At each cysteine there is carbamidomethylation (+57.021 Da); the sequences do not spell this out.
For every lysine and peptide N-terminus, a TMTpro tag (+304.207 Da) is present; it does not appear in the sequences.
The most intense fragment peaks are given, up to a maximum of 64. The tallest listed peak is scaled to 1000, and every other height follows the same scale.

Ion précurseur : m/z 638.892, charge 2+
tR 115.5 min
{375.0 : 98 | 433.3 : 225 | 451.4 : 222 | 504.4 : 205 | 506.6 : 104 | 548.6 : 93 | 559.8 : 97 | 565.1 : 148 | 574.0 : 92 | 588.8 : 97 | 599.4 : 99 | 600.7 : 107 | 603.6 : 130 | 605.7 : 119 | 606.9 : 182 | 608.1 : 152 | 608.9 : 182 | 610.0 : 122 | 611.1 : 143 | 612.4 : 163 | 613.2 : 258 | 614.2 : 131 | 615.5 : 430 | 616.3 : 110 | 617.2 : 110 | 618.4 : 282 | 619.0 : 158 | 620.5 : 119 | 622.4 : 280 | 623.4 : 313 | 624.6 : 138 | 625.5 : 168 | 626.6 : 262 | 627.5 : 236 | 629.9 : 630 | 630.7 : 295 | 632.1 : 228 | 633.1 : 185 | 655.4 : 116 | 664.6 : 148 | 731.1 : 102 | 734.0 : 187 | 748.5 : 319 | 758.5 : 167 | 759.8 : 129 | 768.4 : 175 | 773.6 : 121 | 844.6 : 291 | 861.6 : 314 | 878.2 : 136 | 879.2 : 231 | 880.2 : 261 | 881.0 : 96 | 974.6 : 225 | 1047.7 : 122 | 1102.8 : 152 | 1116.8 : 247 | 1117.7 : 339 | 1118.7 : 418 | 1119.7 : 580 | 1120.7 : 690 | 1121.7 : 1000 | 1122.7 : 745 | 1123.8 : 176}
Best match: QAMLLLQR (0.98)
Modified residues: only the fixed ones
Elemental formula: C50[13C]7H102N14[15N]2O14S
Share of listed intensity explained: 19%
Cleavages seen: 6 of 7
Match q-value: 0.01
Protein: Centrosomal protein of 131 kDa (CEP131, Q9UPN4)
Position in protein: 585-592
Taxon: Homo sapiens
Residues the ladder does not order: M3-L4
Fragment matches: 773.6 is y6, 844.6 is y7, 433.3 is b1, 504.4 is b2, 748.5 is b4, 861.6 is b5, 974.6 is b6, 1102.8 is b7, 618.4 is b3-NH3, 629.9 is prec-H2O²⁺

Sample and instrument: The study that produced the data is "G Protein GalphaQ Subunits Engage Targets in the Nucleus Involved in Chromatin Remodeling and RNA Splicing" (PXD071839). Organism of origin: Homo sapiens. Peptides were produced with trypsin as the protease. Instrument = Orbitrap Fusion; fragmentation = CID. Low-resolution MS/MS; allow 0.5 m/z on fragment masses.